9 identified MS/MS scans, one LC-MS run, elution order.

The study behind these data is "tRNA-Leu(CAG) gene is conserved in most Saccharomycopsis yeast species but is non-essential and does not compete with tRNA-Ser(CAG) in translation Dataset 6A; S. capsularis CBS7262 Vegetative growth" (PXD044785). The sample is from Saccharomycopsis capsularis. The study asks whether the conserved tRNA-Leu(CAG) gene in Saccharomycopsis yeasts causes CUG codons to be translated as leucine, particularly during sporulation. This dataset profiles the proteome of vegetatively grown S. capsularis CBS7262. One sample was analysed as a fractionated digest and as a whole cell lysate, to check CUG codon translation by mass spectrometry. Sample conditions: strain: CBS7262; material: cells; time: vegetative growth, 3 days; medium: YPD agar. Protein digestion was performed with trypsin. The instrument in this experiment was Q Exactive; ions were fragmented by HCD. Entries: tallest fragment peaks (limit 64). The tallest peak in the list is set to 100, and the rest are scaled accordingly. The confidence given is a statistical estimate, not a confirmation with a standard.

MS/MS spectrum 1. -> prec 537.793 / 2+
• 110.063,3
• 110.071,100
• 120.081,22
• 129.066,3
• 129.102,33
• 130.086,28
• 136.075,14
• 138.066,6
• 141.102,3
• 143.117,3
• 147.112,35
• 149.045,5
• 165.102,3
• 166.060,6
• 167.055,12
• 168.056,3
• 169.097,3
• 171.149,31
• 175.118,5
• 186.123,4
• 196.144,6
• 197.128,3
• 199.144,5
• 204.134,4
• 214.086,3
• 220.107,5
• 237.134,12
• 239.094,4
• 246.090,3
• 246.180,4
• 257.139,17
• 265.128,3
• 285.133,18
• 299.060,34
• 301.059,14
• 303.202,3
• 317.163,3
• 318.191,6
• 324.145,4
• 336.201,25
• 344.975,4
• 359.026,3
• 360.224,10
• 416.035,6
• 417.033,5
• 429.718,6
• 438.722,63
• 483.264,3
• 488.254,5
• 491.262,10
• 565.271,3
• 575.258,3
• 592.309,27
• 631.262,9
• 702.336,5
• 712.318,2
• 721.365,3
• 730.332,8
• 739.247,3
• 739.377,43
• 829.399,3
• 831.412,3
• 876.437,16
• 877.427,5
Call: VVHFTMGGVK
Estimated confidence: very high, 99%
Calculated mass: 1073.5692 Da
Labelled peaks:
* 110.071 = imm H
* 120.081 = imm F
* 129.102 = y1-H2O
* 130.086 = y1-NH3
* 147.112 = y1
* 171.149 = a2
* 199.144 = b2
* 237.134 = internal-VH
* 246.090 = internal-MGG
* 246.180 = y2
* 257.139 = internal-HF-CO
* 285.133 = internal-HF
* 303.202 = y3
* 318.191 = b3-H2O
* 336.201 = b3
* 360.224 = y4
* 429.718 = y8-H2O++
* 438.722 = y8++
* 483.264 = b4
* 488.254 = y9++
* 491.262 = y5
* 592.309 = y6
* 721.365 = y7-H2O
* 739.377 = y7
* 829.399 = b8
* 876.437 = y8

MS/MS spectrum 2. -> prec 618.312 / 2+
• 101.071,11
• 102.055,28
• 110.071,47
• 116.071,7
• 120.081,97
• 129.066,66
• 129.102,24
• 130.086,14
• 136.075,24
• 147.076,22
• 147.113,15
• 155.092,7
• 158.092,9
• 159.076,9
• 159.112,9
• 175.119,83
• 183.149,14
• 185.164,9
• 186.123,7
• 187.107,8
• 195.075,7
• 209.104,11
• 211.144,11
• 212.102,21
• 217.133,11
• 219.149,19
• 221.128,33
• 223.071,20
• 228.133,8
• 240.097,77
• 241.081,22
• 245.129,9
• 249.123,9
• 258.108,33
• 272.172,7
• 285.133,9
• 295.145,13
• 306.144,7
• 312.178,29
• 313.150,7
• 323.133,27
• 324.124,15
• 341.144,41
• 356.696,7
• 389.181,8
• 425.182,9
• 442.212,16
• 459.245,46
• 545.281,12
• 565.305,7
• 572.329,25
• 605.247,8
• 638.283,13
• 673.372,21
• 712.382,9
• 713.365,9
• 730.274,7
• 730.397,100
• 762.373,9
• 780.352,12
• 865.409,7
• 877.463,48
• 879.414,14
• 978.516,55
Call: EQTFGTLFHR
Estimated confidence: very high, 99%
Calculated mass: 1234.6095 Da
Labelled peaks:
* 101.071 = imm Q
* 102.055 = a1
* 110.071 = imm H
* 120.081 = imm F
* 158.092 = y1-NH3
* 159.076 = internal-GT
* 175.119 = y1
* 221.128 = internal-TF-CO
* 240.097 = b2-H2O
* 241.081 = b2-NH3
* 249.123 = internal-TF
* 258.108 = b2
* 285.133 = internal-FH
* 306.144 = internal-TFG
* 312.178 = y2
* 341.144 = b3-H2O
* 356.696 = y6-H2O++
* 459.245 = y3
* 545.281 = y9-NH3++
* 572.329 = y4
* 673.372 = y5
* 712.382 = y6-H2O
* 713.365 = y6-NH3
* 730.397 = y6
* 877.463 = y7
* 978.516 = y8

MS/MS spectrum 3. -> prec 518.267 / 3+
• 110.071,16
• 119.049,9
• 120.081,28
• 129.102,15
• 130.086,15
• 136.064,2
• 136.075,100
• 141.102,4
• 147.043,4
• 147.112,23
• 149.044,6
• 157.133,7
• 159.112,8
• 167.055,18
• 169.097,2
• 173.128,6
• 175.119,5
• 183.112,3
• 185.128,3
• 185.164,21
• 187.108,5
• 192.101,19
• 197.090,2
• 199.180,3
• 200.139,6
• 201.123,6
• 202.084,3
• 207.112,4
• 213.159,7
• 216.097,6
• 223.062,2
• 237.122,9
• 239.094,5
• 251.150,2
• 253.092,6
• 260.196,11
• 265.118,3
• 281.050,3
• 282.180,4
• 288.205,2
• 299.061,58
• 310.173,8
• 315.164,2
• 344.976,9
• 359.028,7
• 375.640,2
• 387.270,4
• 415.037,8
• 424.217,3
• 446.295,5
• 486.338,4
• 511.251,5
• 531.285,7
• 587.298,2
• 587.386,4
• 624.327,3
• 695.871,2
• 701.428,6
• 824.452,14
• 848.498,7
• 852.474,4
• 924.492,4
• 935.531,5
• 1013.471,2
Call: YTNLHDSYLSVIK
Estimated confidence: high, 90%
Calculated mass: 1551.7933 Da
Labelled peaks:
* 110.071 = imm H
* 129.102 = y1-H2O
* 130.086 = y1-NH3
* 136.075 = imm Y
* 147.112 = y1
* 237.122 = a2
* 260.196 = y2
* 265.118 = b2
* 446.295 = y4
* 531.285 = y9++
* 924.492 = y8

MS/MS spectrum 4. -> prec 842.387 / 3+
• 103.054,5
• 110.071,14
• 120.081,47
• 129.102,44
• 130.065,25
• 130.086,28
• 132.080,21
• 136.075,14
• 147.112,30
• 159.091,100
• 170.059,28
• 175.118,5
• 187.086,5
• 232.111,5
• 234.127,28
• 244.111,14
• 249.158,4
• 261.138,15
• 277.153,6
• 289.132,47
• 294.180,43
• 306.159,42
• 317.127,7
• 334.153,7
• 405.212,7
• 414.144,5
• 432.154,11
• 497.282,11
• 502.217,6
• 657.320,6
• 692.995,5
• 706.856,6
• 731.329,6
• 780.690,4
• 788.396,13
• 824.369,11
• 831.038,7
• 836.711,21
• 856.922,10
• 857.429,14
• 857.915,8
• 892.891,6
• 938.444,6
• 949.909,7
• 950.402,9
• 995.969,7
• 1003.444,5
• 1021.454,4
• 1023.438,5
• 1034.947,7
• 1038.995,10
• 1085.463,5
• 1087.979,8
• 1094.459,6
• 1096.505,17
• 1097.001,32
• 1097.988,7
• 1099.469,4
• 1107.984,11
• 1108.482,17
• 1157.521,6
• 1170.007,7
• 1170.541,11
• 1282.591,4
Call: WFDSNYHYVRPTFSNSTEFK
Estimated confidence: very high, 99%
Calculated mass: 2524.1448 Da
Labelled peaks:
* 110.071 = imm H
* 120.081 = imm F
* 129.102 = y1-H2O
* 130.086 = y1-NH3
* 136.075 = imm Y
* 147.112 = y1
* 159.091 = imm W
* 277.153 = y2-NH3
* 294.180 = y2
* 306.159 = y5++
* 334.153 = b2
* 405.212 = y3-H2O
* 657.320 = y11++
* 692.995 = y17+++
* 706.856 = y12++
* 788.396 = y13++
* 836.711 = parent-NH3+++
* 856.922 = y14++
* 857.429 = y14++ isotope
* 938.444 = y15++
* 1038.995 = y17++
* 1087.979 = y18-NH3++
* 1096.505 = y18++
* 1097.001 = y18++ isotope
* 1107.984 = b18-NH3++
* 1108.482 = b18-NH3++ isotope

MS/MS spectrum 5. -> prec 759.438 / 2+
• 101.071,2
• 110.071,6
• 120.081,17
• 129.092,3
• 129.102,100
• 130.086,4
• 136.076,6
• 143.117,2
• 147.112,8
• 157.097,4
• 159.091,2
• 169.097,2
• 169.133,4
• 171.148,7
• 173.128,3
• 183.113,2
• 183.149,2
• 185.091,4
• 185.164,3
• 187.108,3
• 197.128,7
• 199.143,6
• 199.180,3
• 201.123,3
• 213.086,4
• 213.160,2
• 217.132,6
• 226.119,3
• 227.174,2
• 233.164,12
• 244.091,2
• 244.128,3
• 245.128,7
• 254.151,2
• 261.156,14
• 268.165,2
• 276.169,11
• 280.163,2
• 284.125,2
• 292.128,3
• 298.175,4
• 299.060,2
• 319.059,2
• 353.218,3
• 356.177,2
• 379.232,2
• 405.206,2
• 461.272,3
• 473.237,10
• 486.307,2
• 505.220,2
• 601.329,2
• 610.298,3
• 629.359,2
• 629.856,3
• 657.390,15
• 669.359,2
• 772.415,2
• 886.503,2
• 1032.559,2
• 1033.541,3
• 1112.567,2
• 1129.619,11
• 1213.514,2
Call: LFKPFLDPVTVNK
Estimated confidence: very high, 99%
Calculated mass: 1516.8654 Da
Labelled peaks:
* 120.081 = imm F
* 129.102 = y1-H2O
* 130.086 = y1-NH3
* 147.112 = y1
* 233.164 = a2
* 244.128 = y2-NH3
* 261.156 = b2
* 280.163 = internal-PVT-H2O
* 298.175 = internal-PVT
* 461.272 = y4
* 473.237 = internal-PFLD
* 486.307 = b4
* 629.359 = b11++
* 629.856 = b11++ isotope
* 657.390 = y6
* 669.359 = internal-PFLDPV
* 772.415 = y7
* 1032.559 = y9
* 1129.619 = y10

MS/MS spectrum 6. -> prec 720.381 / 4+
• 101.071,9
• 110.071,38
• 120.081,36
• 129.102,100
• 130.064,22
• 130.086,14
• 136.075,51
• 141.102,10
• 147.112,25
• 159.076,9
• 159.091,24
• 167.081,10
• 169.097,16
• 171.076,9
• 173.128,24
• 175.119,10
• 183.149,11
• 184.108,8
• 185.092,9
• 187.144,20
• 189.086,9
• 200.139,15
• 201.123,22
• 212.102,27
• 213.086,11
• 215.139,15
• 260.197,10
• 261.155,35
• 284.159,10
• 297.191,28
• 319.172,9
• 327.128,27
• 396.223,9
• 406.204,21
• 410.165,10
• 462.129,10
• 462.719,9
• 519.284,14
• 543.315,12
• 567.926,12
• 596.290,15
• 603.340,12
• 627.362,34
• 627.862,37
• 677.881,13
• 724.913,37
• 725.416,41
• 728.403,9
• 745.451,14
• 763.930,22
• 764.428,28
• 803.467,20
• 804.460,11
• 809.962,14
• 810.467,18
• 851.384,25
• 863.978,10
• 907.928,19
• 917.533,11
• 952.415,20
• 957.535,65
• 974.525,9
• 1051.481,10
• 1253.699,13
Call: GTLEGHNGWVTSLATTPAKPDLLLSGSR
Estimated confidence: very high, 99%
Calculated mass: 2877.4985 Da
Labelled peaks:
* 110.071 = imm H
* 159.076 = b2
* 159.091 = imm W
* 175.119 = y1
* 297.191 = internal-PAK
* 319.172 = y3
* 406.204 = y4
* 519.284 = y5
* 543.315 = y10++
* 627.362 = y12++
* 627.862 = y12++ isotope
* 677.881 = y13++
* 728.403 = y14++
* 745.451 = y7
* 763.930 = y15++
* 764.428 = y15++ isotope
* 863.978 = y17++
* 952.415 = b9
* 957.535 = y9
* 1051.481 = b10
* 1253.699 = y12

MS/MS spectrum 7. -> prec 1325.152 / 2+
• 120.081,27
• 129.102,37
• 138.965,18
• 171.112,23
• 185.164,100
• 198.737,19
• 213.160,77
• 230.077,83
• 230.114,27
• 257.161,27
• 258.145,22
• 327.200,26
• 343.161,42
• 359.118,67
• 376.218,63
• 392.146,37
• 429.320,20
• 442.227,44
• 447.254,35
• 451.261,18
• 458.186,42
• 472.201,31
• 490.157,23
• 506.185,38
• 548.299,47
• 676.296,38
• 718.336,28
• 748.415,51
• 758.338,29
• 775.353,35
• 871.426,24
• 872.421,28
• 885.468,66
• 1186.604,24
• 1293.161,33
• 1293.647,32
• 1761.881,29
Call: VINDEFGIEEGLM(+15.99)TTVHSITATQK
Estimated confidence: high, 90%
Calculated mass: 2648.3003 Da
Labelled peaks:
* 120.081 = imm F
* 129.102 = y1-H2O
* 171.112 = internal-GI
* 185.164 = a2
* 213.160 = b2
* 230.077 = internal-ND
* 230.114 = internal-TQ
* 257.161 = y2-H2O
* 258.145 = y2-NH3
* 327.200 = b3
* 343.161 = internal-IND
* 359.118 = internal-NDE
* 376.218 = y3
* 392.146 = internal-DEF
* 442.227 = b4
* 447.254 = y4
* 472.201 = internal-INDE
* 506.185 = internal-NDEF
* 548.299 = y5
* 718.336 = b6
* 748.415 = y7
* 758.338 = b7-NH3
* 775.353 = b7
* 871.426 = b8-NH3
* 872.421 = y16-H2O++
* 885.468 = y8
* 1761.881 = y16

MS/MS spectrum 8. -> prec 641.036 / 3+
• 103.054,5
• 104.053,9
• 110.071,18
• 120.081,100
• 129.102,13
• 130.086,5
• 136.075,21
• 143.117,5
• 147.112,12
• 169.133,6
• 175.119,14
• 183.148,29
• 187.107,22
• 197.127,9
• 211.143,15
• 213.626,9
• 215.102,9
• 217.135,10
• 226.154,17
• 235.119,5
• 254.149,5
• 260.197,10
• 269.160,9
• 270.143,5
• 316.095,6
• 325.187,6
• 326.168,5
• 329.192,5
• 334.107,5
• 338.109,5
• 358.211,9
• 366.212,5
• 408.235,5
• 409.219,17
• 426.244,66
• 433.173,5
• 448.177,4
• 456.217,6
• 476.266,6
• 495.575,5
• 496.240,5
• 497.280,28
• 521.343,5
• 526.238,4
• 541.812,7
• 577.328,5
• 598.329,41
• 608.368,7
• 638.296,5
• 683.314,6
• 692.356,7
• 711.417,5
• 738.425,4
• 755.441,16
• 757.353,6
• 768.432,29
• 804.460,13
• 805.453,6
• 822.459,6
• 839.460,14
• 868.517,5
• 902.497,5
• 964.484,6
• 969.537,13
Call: DVPKPVVSFIAGLTAPPGR
Estimated confidence: very high, 99%
Calculated mass: 1920.0833 Da
Labelled peaks:
* 120.081 = imm F
* 169.133 = internal-VP-CO
* 175.119 = y1
* 187.107 = a2
* 197.127 = internal-VP
* 213.626 = y4++
* 215.102 = b2
* 226.154 = internal-PK
* 270.143 = internal-TAP
* 329.192 = y3
* 408.235 = y4-H2O
* 409.219 = y4-NH3
* 426.244 = y4
* 476.266 = b9-H2O++
* 497.280 = y5
* 521.343 = internal-PKPVV
* 541.812 = b10++
* 577.328 = b11++
* 598.329 = y6
* 711.417 = y7
* 768.432 = y8
* 804.460 = b8-H2O
* 805.453 = b8-NH3
* 822.459 = b8
* 839.460 = y9
* 969.537 = b9

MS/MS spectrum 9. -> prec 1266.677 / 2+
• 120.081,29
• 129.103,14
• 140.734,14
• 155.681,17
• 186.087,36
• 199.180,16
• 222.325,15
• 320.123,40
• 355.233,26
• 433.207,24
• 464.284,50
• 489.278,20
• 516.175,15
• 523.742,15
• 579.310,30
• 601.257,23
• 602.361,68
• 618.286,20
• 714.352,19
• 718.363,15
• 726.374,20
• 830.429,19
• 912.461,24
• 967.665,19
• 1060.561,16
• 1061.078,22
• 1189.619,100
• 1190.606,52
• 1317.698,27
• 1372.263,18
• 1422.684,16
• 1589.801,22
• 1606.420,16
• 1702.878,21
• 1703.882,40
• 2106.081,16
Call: ANIDGFLVGGASLKPEFVDIINSR
Estimated confidence: high, 90%
Calculated mass: 2531.3384 Da
Labelled peaks:
* 120.081 = imm F
* 186.087 = b2
* 320.123 = internal-DGF
* 433.207 = internal-IDGF
* 489.278 = y4
* 601.257 = b6-NH3
* 602.361 = y5
* 618.286 = b6
* 714.352 = b7-NH3
* 830.429 = b8
* 1189.619 = y10
* 1317.698 = y11